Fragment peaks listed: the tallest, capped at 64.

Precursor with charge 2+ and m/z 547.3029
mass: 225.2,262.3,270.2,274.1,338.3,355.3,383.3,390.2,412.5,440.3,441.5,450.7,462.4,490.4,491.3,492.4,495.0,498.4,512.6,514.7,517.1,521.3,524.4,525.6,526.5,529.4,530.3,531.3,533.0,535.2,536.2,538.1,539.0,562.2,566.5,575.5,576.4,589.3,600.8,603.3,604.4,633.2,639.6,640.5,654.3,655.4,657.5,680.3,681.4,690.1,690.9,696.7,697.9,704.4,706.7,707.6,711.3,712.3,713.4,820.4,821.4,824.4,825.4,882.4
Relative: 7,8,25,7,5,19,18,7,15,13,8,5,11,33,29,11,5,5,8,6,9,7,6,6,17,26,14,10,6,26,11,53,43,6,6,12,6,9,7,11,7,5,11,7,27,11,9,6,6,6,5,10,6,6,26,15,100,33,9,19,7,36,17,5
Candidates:
1) LGVLGYTQSR	99%
Calculated monoisotopic mass: 1092.5928 Da
Precursor error: -1.4 ppm
Explained intensity: 47%
Bond coverage: 7 of 9
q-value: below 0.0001
Order not shown by the fragments: L1-G2, S9-R10
Assignments:
- 711.3: y6
- 538.1: prec-H2O++
- 824.4: y7
- 712.3: y6 M+1
- 491.3: y4
- 654.3: y5
- 270.2: b3
- 355.3: a4
- 383.3: b4
- 825.4: y7 M+1
- 440.3: b5
- 492.4: y4 M+1
- 603.3: b6
- 462.4: y8++
- 655.4: y5 M+1
- 262.3: y2
- 390.2: y3
- 704.4: b7

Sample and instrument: Taxonomy: Magallana gigas. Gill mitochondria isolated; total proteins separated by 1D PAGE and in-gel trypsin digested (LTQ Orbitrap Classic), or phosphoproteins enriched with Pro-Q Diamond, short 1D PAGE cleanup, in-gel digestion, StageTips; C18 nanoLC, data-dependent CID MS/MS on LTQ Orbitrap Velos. The sample: material: gill mitochondria; extract: phosphoprotein-enriched mitochondrial proteins. Enzymatic digestion was performed using trypsin. Low-resolution MS/MS; allow 0.5 m/z on fragment masses.